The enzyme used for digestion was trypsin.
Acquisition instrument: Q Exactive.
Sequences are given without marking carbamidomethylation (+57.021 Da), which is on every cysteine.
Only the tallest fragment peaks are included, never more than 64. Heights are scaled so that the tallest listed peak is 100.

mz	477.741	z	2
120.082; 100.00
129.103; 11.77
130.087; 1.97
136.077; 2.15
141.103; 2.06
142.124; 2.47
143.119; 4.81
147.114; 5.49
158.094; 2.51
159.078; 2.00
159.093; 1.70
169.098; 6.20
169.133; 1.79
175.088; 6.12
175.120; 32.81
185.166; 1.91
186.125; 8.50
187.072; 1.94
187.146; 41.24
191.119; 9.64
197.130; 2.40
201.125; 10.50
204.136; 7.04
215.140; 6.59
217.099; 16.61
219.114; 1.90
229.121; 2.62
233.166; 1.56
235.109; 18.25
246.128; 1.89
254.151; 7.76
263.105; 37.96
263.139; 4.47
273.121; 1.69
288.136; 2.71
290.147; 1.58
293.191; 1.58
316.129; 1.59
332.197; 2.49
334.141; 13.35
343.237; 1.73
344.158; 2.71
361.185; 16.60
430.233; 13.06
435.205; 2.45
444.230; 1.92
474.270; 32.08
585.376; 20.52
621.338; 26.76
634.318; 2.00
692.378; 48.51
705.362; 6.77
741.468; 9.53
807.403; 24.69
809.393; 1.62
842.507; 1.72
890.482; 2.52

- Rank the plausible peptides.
  FDAFLADR - near certain

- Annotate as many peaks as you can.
  120.082,imm F
158.094,y1-NH3
159.078,DA-CO internal
175.120,y1
187.072,DA internal
191.119,AF-CO internal
219.114,AF internal
235.109,a2
263.105,b2
273.121,y2-NH3
290.147,y2
316.129,b3-H2O
332.197,AFL internal
334.141,b3
344.158,y3-NH3
361.185,y3
474.270,y4
621.338,y5
692.378,y6
807.403,y7

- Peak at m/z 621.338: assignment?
  m/z 621.338 is due to y5, that is, the last 5 residues (FLADR), charge 1+.

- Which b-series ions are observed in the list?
  b2 and b3.

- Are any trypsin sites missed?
  None were missed.